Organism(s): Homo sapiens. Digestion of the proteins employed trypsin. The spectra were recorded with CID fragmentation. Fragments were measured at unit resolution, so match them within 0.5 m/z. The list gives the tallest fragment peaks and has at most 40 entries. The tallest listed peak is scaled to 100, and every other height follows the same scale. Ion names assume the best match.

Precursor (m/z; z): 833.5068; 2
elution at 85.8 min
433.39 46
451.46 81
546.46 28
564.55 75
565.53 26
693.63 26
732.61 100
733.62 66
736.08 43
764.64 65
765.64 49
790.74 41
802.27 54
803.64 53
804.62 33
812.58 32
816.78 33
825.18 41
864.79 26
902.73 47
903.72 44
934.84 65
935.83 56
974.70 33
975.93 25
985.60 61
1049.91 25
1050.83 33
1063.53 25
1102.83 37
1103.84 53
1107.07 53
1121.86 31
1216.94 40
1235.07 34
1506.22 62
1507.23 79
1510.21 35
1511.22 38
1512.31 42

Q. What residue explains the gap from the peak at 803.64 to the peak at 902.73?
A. Here the gap is 99.09, a match for valine (V) with its residue mass of 99.07.

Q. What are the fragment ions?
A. 433.39: b1 | 451.46: y1 | 546.46: b2 | 564.55: y2 | 565.53: y2 iso1 | 693.63: y3 | 732.61: b4 | 764.64: y4 | 803.64: b5 | 804.62: b5 iso1 | 902.73: b6 | 934.84: y6 | 1049.91: y7 | 1102.83: b8

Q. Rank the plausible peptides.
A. [TMTpro]-QLADAVAELK[TMTpro] 99%

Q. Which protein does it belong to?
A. Tax1-binding protein 1 (TAX1BP1, Q86VP1), residues 404 to 413.

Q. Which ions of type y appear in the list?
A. y1, y2, y3, y4, y6 and y7.

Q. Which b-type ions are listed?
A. b1, b2, b4, b5, b6 and b8.